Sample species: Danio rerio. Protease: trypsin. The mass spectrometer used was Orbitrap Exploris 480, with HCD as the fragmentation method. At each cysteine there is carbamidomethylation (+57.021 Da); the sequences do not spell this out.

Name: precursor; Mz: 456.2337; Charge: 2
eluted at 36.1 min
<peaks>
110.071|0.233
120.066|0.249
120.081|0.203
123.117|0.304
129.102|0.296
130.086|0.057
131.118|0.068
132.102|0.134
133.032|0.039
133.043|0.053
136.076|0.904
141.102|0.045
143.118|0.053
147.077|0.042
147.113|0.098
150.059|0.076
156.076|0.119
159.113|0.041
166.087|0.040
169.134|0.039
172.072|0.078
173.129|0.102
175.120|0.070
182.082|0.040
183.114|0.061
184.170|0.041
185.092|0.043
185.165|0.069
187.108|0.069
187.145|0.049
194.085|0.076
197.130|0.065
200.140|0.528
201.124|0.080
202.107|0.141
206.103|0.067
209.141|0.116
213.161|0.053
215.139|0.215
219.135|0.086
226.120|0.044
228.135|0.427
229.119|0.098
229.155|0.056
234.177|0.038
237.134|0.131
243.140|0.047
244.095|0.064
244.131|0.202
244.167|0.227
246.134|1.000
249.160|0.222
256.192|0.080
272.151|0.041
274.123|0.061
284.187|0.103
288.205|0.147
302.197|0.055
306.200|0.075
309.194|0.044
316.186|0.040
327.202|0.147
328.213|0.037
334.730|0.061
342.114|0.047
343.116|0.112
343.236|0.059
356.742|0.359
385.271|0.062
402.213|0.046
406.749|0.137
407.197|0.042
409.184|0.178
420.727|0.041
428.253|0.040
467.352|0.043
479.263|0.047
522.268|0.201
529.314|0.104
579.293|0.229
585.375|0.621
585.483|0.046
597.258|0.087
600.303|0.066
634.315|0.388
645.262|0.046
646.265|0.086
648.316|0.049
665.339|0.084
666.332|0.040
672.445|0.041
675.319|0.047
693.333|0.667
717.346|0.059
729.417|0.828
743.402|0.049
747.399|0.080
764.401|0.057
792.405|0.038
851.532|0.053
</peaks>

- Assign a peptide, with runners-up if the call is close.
  HVGDLGNVT, probability 0.99

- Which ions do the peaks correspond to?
  693.33	b7+
120.07	y1+
110.07	imm H
579.29	b6+
522.27	b5+
409.18	b4+
237.13	b2+
209.14	a2+
219.14	y2+
665.34	a7+
201.12	y2-H2O+
600.30	y6-H2O+
764.40	a8+
792.41	b8+